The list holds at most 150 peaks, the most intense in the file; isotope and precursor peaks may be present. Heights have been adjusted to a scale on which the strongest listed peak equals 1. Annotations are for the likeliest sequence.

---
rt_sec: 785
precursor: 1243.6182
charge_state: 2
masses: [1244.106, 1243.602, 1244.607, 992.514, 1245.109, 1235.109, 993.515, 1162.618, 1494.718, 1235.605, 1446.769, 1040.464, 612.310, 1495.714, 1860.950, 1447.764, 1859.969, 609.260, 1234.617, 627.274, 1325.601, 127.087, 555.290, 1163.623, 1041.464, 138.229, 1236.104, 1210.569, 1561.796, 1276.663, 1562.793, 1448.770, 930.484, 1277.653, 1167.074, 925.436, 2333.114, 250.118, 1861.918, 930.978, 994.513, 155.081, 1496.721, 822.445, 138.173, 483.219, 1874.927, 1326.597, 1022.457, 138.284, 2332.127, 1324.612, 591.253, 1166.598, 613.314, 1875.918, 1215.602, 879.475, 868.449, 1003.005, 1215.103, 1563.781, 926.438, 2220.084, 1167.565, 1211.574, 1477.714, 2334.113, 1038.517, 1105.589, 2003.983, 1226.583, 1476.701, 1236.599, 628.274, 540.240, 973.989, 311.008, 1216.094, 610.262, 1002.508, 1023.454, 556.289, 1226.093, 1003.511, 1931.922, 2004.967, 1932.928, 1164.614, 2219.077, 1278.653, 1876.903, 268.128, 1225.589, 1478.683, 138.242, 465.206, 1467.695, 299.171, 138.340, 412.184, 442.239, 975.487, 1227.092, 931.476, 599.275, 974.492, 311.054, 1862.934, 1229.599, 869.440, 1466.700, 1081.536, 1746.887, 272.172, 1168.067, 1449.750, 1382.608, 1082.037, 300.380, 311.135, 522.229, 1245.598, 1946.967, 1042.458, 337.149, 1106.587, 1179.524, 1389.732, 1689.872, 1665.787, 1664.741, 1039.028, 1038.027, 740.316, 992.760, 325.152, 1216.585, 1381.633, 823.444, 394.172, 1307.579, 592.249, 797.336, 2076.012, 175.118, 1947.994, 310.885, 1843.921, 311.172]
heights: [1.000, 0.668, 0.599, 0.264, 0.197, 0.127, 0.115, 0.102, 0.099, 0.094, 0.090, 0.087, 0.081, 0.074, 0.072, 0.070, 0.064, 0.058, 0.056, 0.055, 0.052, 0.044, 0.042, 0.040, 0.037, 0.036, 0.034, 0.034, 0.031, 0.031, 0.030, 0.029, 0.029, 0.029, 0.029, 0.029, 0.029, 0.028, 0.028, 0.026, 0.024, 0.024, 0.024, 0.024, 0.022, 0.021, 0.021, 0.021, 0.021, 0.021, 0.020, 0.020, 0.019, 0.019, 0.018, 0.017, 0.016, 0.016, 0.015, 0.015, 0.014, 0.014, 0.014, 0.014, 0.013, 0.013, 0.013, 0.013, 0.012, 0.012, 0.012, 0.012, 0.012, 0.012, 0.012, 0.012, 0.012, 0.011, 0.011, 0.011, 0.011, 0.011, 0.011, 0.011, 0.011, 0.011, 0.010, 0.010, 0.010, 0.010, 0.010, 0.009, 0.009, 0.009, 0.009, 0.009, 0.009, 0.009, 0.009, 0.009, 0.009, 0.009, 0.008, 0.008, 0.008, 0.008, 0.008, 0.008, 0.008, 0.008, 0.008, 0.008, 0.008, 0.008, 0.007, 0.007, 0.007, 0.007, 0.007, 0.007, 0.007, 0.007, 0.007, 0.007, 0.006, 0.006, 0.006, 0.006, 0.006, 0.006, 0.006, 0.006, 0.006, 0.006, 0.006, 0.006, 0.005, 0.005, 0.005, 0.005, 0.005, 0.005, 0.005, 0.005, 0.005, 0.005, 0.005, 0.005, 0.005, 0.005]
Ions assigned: a2 127.087; b2 155.081; y1 175.118; b3-H2O 250.118; b3 268.128; y2 272.172; internal-P(+15.99)GK 299.171; b4 325.152; b5-H2O 394.172; b5 412.184; y4 442.239; b6-H2O 465.206; b6 483.219; b7-H2O 522.229; b7 540.240; y5 555.290; y5 M+1 556.289; a8 599.275; b8-H2O 609.260; b8-H2O M+1 610.262; y6 612.310; y6 M+1 613.314; b8 627.274; b8 M+1 628.274; b9 740.316; b10 797.336; y8 822.445; y8 M+1 823.444; y9 879.475; b11 925.436; b11 M+1 926.438; y19²⁺ 930.484; y19²⁺ M+1 930.978; y19²⁺ M+2 931.476; y20²⁺ 973.989; y20²⁺ M+1 974.492; y10-NH3 975.487; y10 992.514; y10 M+1 993.515; y10 M+2 994.513; y21²⁺ 1002.508; y21²⁺ M+1 1003.005; y21²⁺ M+2 1003.511; b12-H2O 1022.457; b12-H2O M+1 1023.454; y22²⁺ 1038.027; y22²⁺ M+1 1038.517; y22²⁺ M+2 1039.028; b12 1040.464; b12 M+1 1041.464; b12 M+2 1042.458; y23²⁺ 1081.536; y23²⁺ M+1 1082.037; y11 1105.589; y11 M+1 1106.587; y12 1162.618; y12 M+1 1163.623; y12 M+2 1164.614; b14 1210.569; b14 M+1 1211.574; y26²⁺ 1215.103; y26²⁺ M+1 1215.602; y26²⁺ M+2 1216.094; y26²⁺ M+3 1216.585; precursor-H2O²⁺ 1234.617; precursor-NH3²⁺ 1235.109; precursor-NH3²⁺ M+1 1235.605; precursor-NH3²⁺ M+2 1236.104; precursor-NH3²⁺ M+3 1236.599; precursor²⁺ 1243.602; precursor²⁺ M+1 1244.106; precursor²⁺ M+2 1244.607; precursor²⁺ M+3 1245.109; y13 1276.663; y13 M+1 1277.653; y13 M+2 1278.653; b15-NH3 1307.579; b15 1324.612; b16 1381.633; y14 1389.732; y15 1446.769; y15 M+1 1447.764; y15 M+2 1448.770; y15 M+3 1449.750; b17-H2O 1476.701; b17-H2O M+1 1477.714; b17 1494.718; b17 M+1 1495.714; b17 M+2 1496.721; y16 1561.796; y16 M+1 1562.793; y16 M+2 1563.781; y17 1689.872; y18 1746.887; y19 1859.969; y19 M+1 1860.950; b21 1874.927; b21 M+1 1875.918; b21 M+2 1876.903; b22 1931.922; b22 M+1 1932.928; y20 1946.967; y20 M+1 1947.994; y21 2003.983; y21 M+1 2004.967; y24 2219.077; y24 M+1 2220.084; y25 2332.127; y25 M+1 2333.114; y25 M+2 2334.113
Assignment: GPP(+15.99)GSAGSP(+15.99)GKDGLNGLP(+15.99)GPIGP(+15.99)P(+15.99)GPR
P(correct): 75%
Other candidates: none of these (prob. 25%)

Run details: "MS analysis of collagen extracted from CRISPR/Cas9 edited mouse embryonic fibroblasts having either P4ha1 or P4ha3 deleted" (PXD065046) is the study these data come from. The sample material stems from Mus musculus. The sample: material: purified collagen from cell culture medium. Digested with trypsin. Fragmentation was carried out by HCD, with Q Exactive HF as the instrument.